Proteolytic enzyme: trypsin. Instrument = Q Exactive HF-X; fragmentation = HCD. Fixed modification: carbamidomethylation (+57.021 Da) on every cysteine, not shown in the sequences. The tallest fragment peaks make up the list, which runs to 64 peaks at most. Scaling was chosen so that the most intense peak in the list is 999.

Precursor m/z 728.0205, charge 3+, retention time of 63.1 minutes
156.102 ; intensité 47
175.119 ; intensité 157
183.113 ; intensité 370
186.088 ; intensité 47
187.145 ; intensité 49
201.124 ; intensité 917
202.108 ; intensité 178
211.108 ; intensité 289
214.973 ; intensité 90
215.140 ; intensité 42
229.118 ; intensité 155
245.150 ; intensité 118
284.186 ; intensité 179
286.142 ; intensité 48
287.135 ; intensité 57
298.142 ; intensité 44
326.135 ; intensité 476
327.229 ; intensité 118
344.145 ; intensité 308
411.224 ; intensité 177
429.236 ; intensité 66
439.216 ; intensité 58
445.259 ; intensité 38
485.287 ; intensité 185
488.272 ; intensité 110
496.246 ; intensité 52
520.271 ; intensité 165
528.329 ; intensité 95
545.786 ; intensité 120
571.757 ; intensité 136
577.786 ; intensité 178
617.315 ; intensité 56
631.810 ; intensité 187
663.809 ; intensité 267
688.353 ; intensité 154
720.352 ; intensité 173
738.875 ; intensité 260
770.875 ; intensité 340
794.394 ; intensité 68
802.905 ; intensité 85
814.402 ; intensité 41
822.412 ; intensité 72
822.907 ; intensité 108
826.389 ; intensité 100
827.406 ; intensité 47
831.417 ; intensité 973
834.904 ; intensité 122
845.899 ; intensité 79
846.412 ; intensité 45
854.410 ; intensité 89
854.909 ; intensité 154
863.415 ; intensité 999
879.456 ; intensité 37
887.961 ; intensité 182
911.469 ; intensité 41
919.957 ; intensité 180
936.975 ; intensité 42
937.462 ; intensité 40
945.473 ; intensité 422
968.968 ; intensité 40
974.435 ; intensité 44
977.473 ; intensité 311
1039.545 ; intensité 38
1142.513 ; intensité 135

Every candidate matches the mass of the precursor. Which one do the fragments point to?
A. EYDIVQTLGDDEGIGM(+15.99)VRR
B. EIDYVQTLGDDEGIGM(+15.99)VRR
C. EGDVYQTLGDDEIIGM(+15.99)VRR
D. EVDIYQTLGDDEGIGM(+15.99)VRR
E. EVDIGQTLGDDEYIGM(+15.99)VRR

Option E. Matched b and y ions: 4 for A, 2 for B, 1 for C, 6 for D and 13 for E.

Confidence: secure
Annotated peaks: 175.119 y1, 1039.545 y8, 520.271 y8^2, 577.786 y9^2, 663.809 y11^2, 720.352 y12^2, 770.875 y13^2, 834.904 y14^2, 863.415 y15^2, 919.957 y16^2, 977.473 y17^2, 229.118 b2, 344.145 b3, 617.315 y5-NH3, 488.272 y8-CH4SO^2, 545.786 y9-CH4SO^2, 631.810 y11-CH4SO^2, 688.353 y12-CH4SO^2, 738.875 y13-CH4SO^2, 802.905 y14-CH4SO^2, 826.389 y14-NH3^2, 831.417 y15-CH4SO^2, 854.410 y15-H2O^2, 854.909 y15-NH3^2, 887.961 y16-CH4SO^2, 945.473 y17-CH4SO^2, 211.108 b2-H2O, 326.135 b3-H2O, 439.216 b4-H2O, 496.246 b5-H2O, 201.124 a2, 186.088 int GQ, 187.145 int TL-CO, 215.140 int TL, 286.142 int DIG, 287.135 int GQT